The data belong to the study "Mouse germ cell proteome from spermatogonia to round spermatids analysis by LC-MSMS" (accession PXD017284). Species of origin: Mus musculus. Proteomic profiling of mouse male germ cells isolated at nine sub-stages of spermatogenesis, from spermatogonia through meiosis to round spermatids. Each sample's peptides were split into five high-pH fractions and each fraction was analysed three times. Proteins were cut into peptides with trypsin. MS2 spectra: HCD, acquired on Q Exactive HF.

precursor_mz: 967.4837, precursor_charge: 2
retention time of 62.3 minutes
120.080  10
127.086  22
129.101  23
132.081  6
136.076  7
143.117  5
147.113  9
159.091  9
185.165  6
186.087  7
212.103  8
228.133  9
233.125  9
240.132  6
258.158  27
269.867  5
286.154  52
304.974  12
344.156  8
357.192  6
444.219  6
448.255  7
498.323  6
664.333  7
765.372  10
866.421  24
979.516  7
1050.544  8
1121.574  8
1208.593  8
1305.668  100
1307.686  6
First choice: VWASGQPSAAITTSEMGLK - 99%
Mods: none; Theoretical neutral mass: 1932.9615 Da; Matched intensity: 73%; Bond coverage: 13 of 18; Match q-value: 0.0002; Protein match: Rho GTPase-activating protein 29 (Arhgap29, Q8CGF1)
What each peak is:
147.113 y1
448.255 y4
664.333 y6
765.372 y7
866.421 y8
979.516 y9
1050.544 y10
1121.574 y11
1208.593 y12
1305.668 y13
286.154 b2
357.192 b3
444.219 b4
129.101 y1-18
258.158 a2
186.087 int(GQ)
344.156 int(ASGQ)
159.091 immonium W